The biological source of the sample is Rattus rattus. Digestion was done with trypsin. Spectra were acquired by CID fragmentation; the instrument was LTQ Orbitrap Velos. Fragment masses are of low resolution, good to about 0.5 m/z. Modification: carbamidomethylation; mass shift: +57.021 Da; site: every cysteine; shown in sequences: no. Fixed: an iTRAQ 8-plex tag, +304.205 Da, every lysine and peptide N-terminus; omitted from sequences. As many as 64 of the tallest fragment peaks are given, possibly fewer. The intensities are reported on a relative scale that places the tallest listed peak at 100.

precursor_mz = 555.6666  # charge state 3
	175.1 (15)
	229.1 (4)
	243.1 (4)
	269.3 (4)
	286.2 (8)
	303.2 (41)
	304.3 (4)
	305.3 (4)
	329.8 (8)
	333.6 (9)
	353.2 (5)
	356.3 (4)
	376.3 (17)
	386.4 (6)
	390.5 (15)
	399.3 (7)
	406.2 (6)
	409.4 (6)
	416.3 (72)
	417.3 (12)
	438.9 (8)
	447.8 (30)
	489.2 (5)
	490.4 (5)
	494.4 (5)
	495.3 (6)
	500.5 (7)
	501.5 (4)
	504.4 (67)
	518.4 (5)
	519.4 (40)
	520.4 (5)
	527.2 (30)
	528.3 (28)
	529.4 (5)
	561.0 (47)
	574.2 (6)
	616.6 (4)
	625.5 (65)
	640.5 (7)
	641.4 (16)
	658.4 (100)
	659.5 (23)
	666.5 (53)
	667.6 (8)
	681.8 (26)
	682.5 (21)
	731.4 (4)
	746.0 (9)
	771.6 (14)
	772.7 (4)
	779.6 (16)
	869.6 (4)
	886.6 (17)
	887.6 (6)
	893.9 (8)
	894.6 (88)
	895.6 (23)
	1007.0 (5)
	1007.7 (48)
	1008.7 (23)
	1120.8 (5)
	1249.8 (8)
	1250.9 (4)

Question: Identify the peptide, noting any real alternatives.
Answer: TIFLDLIELQR
Assignment confidence: confident

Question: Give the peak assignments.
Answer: y5 (658.4), b5 (894.6), y3 (416.3), b6(2+) (504.4), b8(2+) (625.5), b3 (666.5), b6 (1007.7), b7(2+) (561.0), y2 (303.2), b2 (519.4), b5(2+) (447.8), b9(2+) (681.8), b6+i (1008.7), y5+i (659.5), b5+i (895.6), y7 (886.6), y5-NH3 (641.4), b4 (779.6), b4(2+) (390.5), y1 (175.1), y6 (771.6), y3+i (417.3), b10(2+) (746.0), y2-NH3 (286.2), y5(2+) (329.8), b5-H2O(2+) (438.9), b8 (1249.8), b3+i (667.6), y5-H2O (640.5), y8(2+) (500.5), y3-NH3 (399.3), y6(2+) (386.4), y7+i (887.6), b1 (406.2), b2+i (520.4), b7 (1120.8), y6+i (772.7), b8+i (1250.9), y7-NH3 (869.6), b8-H2O(2+) (616.6)